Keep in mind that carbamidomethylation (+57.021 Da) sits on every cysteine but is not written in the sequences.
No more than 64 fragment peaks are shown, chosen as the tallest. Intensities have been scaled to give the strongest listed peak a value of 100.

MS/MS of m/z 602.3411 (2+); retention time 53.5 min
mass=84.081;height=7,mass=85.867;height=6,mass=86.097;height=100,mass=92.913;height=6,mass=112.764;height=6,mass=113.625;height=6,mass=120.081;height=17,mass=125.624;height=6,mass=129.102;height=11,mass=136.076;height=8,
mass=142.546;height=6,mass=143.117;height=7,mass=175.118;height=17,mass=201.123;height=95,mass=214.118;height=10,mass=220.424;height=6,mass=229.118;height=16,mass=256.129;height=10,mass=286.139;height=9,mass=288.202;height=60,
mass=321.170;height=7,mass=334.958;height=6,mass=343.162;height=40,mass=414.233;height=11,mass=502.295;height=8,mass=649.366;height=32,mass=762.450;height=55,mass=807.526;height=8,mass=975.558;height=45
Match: DLGGVIFVDLR (secure)
Share of listed intensity explained: 81% | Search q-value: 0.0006 | Species: Pseudoramibacter alactolyticus | Order not fixed by the main ion series: D1-L2, V8-D9
Peaks accounted for: 86.097 = Imm-L/I, 120.081 = Imm-F, 175.118 = y1, 201.123 = a2, 214.118 = int. GGV, 229.118 = b2, 286.139 = b3, 288.202 = y2, 343.162 = b4, 502.295 = y4, 649.366 = y5, 762.450 = y6, 975.558 = y9

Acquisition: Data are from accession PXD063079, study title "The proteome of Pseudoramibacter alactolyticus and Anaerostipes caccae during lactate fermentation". Organisms in this study: Anaerostipes caccae and Pseudoramibacter alactolyticus. Experimental condition: material: cells; time: mid-exponential phase. Digestion protease: trypsin. Fragmentation was carried out by HCD, with Q Exactive as the instrument.